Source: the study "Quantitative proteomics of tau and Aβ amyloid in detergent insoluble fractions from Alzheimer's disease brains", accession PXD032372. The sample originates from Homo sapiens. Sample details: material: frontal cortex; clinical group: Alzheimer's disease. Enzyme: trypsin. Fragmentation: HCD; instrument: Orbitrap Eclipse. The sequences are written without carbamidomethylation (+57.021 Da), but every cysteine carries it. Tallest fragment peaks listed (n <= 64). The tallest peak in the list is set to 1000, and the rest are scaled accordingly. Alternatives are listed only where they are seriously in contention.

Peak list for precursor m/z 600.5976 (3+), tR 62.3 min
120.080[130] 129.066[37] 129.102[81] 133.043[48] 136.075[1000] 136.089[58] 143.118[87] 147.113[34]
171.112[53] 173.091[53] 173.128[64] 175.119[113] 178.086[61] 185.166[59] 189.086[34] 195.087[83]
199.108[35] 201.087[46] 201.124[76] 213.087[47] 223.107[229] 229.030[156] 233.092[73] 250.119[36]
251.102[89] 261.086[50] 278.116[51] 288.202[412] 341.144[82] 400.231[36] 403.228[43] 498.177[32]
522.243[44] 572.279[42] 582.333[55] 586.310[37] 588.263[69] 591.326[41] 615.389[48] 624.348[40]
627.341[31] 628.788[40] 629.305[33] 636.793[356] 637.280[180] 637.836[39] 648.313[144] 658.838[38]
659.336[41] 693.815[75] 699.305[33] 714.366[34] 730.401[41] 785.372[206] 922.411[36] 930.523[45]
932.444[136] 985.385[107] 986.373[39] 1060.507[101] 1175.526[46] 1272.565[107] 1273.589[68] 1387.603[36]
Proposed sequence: YSYNPDQFHNMDLR
Chance of being right: 0.99
Molecular formula: C79H110N22O25S
Calculated monoisotopic mass: 1798.7733 Da
Error: -1.3 ppm
Explained intensity: 62%
Organism: Homo sapiens
Precursor neutral mass: 1798.771 Da
Peak labels: 175.119 -> y1 | 288.202 -> y2 | 403.228 -> y3 | 648.313 -> y5 | 785.372 -> y6 | 932.444 -> y7 | 1060.507 -> y8 | 1175.526 -> y9 | 588.263 -> y9(2+) | 1272.565 -> y10 | 636.793 -> y10(2+) | 693.815 -> y11(2+) | 251.102 -> b2 | 522.243 -> y8-17(2+) | 233.092 -> b2-18 | 223.107 -> a2 | 213.087 -> internal PD | 250.119 -> internal YN-28 | 278.116 -> internal YN | 341.144 -> internal PDQ | 498.177 -> internal HNMD | 120.080 -> imm F | 136.075 -> imm Y